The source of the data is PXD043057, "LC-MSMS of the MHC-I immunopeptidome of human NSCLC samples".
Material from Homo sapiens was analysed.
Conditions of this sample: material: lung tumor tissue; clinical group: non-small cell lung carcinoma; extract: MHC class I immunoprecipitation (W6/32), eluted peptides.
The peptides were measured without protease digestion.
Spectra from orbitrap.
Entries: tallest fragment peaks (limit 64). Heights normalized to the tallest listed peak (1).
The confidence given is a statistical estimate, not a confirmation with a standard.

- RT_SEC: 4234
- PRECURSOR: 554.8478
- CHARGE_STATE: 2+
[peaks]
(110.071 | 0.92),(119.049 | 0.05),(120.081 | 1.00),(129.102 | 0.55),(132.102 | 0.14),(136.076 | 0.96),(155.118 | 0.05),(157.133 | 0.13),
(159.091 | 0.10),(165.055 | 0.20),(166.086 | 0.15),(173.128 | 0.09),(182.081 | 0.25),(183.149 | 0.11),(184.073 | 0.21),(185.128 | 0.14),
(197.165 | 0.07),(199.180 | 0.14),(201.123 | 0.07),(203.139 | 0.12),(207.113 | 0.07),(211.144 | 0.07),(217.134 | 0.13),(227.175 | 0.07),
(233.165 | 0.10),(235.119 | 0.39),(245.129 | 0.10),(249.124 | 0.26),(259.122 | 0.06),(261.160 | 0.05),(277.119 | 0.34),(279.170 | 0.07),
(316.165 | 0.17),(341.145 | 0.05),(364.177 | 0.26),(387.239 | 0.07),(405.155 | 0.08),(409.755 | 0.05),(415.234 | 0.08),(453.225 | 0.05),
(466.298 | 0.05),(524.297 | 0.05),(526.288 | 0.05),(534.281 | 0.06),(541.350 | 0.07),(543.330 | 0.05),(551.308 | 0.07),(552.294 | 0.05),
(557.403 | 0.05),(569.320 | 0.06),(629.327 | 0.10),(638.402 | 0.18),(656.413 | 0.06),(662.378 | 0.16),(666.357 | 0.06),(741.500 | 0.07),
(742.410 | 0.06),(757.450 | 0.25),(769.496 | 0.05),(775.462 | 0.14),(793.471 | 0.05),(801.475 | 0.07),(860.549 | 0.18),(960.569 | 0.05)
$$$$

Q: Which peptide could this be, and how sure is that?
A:
  HPFAVKLLAL - near certain

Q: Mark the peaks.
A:
H immonium 110.071
F immonium 120.081
y(1) 132.102
y(2)-H2O 185.128
y(2) 203.139
b(2) 235.119
int. PFA 316.165
b(3)-H2O 364.177
int. PFAV 415.234
b(4) 453.225
a(5) 524.297
b(5)-H2O 534.281
int. PFAVK 543.330
b(5) 552.294
y(5) 557.403
int. PFAVKL 656.413
b(6)-H2O 662.378
b(7)-H2O 775.462
b(7) 793.471
b(9)-NH3 960.569

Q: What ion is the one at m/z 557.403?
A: The identity of the m/z 557.403 peak is y(5): the last 5 residues (KLLAL), charge 1+.

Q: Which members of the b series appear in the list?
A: b2, b4, b5 and b7.

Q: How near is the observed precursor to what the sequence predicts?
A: m/z (calc) = 554.8475; error = +0.5 ppm.

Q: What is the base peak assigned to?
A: m/z 120.081: F immonium, the immonium ion of phenylalanine.